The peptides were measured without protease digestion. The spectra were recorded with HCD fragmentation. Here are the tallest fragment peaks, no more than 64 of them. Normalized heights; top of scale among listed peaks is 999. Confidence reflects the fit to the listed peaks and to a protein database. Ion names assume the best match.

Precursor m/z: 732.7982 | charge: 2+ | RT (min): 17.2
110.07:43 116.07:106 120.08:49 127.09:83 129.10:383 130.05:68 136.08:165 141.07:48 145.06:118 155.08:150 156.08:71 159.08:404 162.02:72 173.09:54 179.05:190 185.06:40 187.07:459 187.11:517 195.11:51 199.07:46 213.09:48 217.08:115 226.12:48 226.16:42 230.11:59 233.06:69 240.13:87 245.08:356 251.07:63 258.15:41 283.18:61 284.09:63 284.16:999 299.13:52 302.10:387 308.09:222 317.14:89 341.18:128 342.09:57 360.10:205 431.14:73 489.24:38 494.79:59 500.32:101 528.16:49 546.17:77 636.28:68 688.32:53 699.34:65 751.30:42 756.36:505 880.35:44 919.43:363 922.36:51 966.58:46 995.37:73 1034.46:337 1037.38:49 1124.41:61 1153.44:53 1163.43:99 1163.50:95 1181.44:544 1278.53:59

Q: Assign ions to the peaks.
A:
mz,ion
187.11,y_2
284.16,y_3
341.18,y_4
699.34,y_7
756.36,y_8
919.43,y_9
1034.46,y_10
1163.50,y_11
1278.53,y_12
187.07,b_2
302.10,b_3
431.14,b_4
546.17,b_5
922.36,b_8
1037.38,b_9
1124.41,b_10
1181.44,b_11
284.09,b_3-H2O
528.16,b_5-H2O
1163.43,b_11-H2O
159.08,a_2
1153.44,a_11
127.09,int(GP-CO)
145.06,int(SG)
155.08,int(GP)
195.11,int(PP)
217.08,int(DE-CO)
245.08,int(DE)
342.09,int(DED-H2O)
360.10,int(DED)
136.08,imm(Y)

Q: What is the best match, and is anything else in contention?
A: {"DADEDYGRDSGPPA": "99%"}

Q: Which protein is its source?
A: Nuclear ubiquitous casein and cyclin-dependent kinase substrate 1 (Nucks1, Q80XU3), residues 21 to 34.

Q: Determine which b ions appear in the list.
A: b2, b3, b4, b5, b8, b9, b10 and b11.